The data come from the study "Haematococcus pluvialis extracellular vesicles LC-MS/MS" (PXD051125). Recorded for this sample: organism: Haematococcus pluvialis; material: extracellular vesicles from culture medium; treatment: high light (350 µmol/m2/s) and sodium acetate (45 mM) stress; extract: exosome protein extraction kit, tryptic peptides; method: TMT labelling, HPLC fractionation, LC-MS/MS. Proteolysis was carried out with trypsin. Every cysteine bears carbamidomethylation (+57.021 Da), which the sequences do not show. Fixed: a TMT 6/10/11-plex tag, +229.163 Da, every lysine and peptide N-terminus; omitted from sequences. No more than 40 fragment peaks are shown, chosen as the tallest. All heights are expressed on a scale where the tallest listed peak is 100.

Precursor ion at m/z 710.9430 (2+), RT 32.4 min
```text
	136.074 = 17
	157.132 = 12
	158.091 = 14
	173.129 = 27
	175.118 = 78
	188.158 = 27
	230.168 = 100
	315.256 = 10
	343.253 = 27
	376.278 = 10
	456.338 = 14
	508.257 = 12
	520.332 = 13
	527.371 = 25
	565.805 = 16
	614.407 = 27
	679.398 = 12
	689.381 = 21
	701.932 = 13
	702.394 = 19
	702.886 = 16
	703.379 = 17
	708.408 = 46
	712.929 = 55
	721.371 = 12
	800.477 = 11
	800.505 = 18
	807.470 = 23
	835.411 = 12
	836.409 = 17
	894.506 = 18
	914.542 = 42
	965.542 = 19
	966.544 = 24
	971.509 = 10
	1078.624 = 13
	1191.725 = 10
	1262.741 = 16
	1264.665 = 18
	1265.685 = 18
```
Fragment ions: 230.168 intact tag | 708.408 y5 | 614.407 b4 | 343.253 b1 | 527.371 b3 | 807.470 y6 | 965.542 y8 | 894.506 y7 | 800.505 b6 | 456.338 b2 | 520.332 y3 | 1078.624 y9 | 701.932 prec-18(2+) | 376.278 y1 | 315.256 a1
What it could be:
- LIASVSTGSK | 0.99
Mods: only the fixed ones
Calculated mass: 1419.8703 Da
Explained intensity: 41%
Cleavages seen: 8 of 9
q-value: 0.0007
Observed mass: 1419.871 Da